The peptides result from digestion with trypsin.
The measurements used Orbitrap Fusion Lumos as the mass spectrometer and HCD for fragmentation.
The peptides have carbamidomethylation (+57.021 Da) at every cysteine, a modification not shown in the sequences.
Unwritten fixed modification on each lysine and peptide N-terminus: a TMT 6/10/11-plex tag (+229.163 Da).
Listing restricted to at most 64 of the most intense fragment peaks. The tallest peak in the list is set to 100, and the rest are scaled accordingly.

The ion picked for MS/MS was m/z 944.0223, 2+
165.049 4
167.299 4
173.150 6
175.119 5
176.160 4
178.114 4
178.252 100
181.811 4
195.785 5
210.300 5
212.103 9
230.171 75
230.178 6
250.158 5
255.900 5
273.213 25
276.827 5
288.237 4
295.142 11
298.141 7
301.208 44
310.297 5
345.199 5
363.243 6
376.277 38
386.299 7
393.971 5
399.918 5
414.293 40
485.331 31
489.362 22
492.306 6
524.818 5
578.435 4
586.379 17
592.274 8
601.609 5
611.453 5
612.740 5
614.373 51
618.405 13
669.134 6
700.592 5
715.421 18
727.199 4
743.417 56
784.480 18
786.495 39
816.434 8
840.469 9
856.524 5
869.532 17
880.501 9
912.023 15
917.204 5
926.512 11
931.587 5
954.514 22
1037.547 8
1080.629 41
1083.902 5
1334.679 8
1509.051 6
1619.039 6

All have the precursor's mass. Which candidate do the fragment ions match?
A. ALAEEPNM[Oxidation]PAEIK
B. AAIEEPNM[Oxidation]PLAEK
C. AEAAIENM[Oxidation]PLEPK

It is A, ALAEEPNM[Oxidation]PAEIK. Totals of matched b and y ions: 11 for A, 8 for B and 2 for C.

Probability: 99%
Annotation: 376.277: y1, 489.362: y2, 618.405: y3, 786.495: y5, 301.208: b1, 414.293: b2, 485.331: b3, 614.373: b4, 743.417: b5, 840.469: b6, 954.514: b7, 869.532: y6-CH4SO, 1080.629: y8-CH4SO, 1037.547: b8-CH4SO, 1334.679: b11-CH4SO, 273.213: a1, 386.299: a2, 586.379: a4, 715.421: a5, 926.512: a7, 912.023: prec-CH4SO++, 212.103: internal-PN, 298.141: internal-PAE, 230.171: intact tag